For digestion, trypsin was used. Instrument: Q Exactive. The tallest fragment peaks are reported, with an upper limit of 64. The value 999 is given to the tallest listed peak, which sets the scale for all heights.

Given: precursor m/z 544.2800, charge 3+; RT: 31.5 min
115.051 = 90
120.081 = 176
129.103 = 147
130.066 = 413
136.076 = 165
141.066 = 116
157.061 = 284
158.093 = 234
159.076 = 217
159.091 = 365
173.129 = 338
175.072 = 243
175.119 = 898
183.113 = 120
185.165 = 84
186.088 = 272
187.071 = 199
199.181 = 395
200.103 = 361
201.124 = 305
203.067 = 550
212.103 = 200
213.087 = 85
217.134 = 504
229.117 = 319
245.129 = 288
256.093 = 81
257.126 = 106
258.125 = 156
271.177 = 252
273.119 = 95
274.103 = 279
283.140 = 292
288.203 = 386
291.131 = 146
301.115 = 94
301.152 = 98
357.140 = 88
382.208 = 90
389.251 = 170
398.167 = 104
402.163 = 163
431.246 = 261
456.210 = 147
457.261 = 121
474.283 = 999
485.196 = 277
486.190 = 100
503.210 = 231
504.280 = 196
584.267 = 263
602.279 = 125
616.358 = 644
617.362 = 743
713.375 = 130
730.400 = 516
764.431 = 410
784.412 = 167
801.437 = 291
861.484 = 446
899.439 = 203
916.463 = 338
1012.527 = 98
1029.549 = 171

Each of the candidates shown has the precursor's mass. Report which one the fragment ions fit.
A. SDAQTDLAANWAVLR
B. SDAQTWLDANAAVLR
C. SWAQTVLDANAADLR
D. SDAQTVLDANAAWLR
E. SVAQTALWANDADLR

The peptide is SDAQTVLDANAAWLR (D). Matches (b and y ions) = 6 for A, 6 for B, 2 for C, 13 for D and 2 for E.

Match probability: 99%
Fragment ions: y1-NH3 (158.093) | int DA-CO (159.076) | immonium W (159.091) | int TV-CO (173.129) | a2 (175.072) | y1 (175.119) | int TV-H2O (183.113) | int AN (186.088) | int DA (187.071) | int AQ (200.103) | int TV (201.124) | b2 (203.067) | int LD (229.117) | b3-H2O (256.093) | int ANA (257.126) | int AW (258.125) | y2-NH3 (271.177) | b3 (274.103) | int AQT-H2O (283.140) | y2 (288.203) | int DAN (301.115) | int AQT (301.152) | b4 (402.163) | y3-NH3 (457.261) | y3 (474.283) | b5-H2O (485.196) | b5 (503.210) | b6-H2O (584.267) | b6 (602.279) | y5 (616.358) | y6-NH3 (713.375) | y6 (730.400) | y7-NH3 (784.412) | y7 (801.437) | y8-NH3 (899.439) | y8 (916.463) | y9-NH3 (1012.527) | y9 (1029.549)